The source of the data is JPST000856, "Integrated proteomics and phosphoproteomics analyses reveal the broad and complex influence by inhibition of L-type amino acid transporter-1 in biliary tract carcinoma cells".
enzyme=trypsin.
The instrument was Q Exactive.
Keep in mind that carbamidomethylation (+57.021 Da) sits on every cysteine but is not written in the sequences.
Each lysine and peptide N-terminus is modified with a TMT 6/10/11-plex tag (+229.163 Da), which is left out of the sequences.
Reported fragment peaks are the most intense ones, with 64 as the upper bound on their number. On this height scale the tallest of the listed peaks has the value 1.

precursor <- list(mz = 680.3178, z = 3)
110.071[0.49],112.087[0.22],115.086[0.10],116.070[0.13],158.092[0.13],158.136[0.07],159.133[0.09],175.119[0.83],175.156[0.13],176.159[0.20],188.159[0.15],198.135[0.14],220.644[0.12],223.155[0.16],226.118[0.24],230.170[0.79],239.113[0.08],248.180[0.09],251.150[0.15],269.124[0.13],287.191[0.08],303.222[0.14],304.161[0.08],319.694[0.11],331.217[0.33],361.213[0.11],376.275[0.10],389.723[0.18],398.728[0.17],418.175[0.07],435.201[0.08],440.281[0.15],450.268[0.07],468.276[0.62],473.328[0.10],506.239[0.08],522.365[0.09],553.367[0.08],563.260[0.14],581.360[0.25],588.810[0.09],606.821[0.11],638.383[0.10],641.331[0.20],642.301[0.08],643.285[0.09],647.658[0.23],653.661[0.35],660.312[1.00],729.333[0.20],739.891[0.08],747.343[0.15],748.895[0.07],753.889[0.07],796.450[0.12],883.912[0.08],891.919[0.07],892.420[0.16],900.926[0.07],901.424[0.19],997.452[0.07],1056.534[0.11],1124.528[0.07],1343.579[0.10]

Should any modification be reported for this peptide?
Yes, namely phosphorylation on S10.

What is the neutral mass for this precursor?
Mass (neutral) 2037.932 Da, computed as (m/z − 1.00728) × 3.

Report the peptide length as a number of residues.
Its length is 16 residues.

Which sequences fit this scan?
{"THLGTGMERS[+79.9663]PGAMER": 0.99}

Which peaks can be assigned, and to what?
110.071 -> H immonium, 112.087 -> R-NH3 immonium, 158.092 -> y1-NH3, 175.119 -> y1, 223.155 -> HL-CO internal, 226.118 -> PGA internal, 230.170 -> cleaved tag, 251.150 -> HL internal, 303.222 -> a1, 304.161 -> y2, 319.694 -> b4 2+, 331.217 -> b1, 361.213 -> b5-H2O 2+, 389.723 -> b6-H2O 2+, 398.728 -> b6 2+, 418.175 -> y3-NH3, 435.201 -> y3, 440.281 -> a2, 450.268 -> b2-H2O, 468.276 -> b2, 506.239 -> y4, 553.367 -> a3, 563.260 -> y5, 581.360 -> b3, 606.821 -> b9 2+, 638.383 -> b4, 641.331 -> b10-H3PO4 2+, 642.301 -> y6-H2O, 643.285 -> y6-NH3, 647.658 -> p-H3PO4 3+, 660.312 -> y6, 729.333 -> y7-H3PO4, 753.889 -> b13-H3PO4 2+, 796.450 -> b6, 1056.534 -> b8

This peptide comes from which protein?
Focal adhesion kinase 1 (PTK2, Q05397), residues 20 to 35.

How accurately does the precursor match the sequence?
The theoretical m/z is 680.3182, which gives an error of -0.6 ppm.

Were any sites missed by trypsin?
Yes: after R9 (1 in all).